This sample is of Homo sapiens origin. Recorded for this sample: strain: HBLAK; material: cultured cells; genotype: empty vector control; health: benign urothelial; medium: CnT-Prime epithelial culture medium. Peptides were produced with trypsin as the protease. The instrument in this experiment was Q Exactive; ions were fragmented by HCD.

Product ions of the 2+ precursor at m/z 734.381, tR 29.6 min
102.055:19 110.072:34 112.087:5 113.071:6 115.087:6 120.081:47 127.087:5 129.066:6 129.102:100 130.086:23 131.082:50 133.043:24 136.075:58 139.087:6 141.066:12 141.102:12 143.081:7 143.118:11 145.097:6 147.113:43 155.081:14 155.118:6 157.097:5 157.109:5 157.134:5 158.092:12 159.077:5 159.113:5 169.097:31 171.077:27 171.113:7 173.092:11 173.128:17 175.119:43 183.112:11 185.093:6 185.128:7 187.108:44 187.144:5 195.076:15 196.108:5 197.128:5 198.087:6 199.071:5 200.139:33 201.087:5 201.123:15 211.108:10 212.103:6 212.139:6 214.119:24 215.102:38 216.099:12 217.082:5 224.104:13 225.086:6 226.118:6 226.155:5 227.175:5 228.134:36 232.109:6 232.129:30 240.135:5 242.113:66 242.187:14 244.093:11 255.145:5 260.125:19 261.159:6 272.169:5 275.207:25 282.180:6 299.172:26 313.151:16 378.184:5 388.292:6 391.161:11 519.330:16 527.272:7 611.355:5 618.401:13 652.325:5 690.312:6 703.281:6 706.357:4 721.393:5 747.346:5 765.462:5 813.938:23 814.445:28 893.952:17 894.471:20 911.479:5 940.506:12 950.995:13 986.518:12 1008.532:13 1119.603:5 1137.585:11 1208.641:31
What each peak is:
y1 +K 147.113
y2 +K 275.207
y3 +L 388.292
y4 +M 519.330
y5 +V 618.401
y6 +F 765.462
y9 +ENE 1137.585
y10 +A 1208.641
b1 +(cam)-T 159.077
b2 +T 260.125
b6 703.281
y1-H2O 129.102
y1-NH3 130.086
y9-H2O 1119.603
b2-H2O 242.113
b3-H2O 313.151
b11-H2O++ 652.325
a1 131.082
a2 232.129
internal FVM 378.184
internal NEF 391.161
immonium E 102.055
immonium F 120.081
Peptide: (cam)-TTAENEFVMLKK [good]
Modified residues: carbamidomethylation on the N-terminus | Molecular formula: C64H106N16O21S | Theoretical neutral mass: 1466.7439 Da | Bond coverage: 9 of 11 | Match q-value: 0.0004 | Protein match: Keratin, type II cytoskeletal 5 (KRT5, P13647) | Residues: 266-277 | Taxon: Homo sapiens | Neutral mass: 1466.747 Da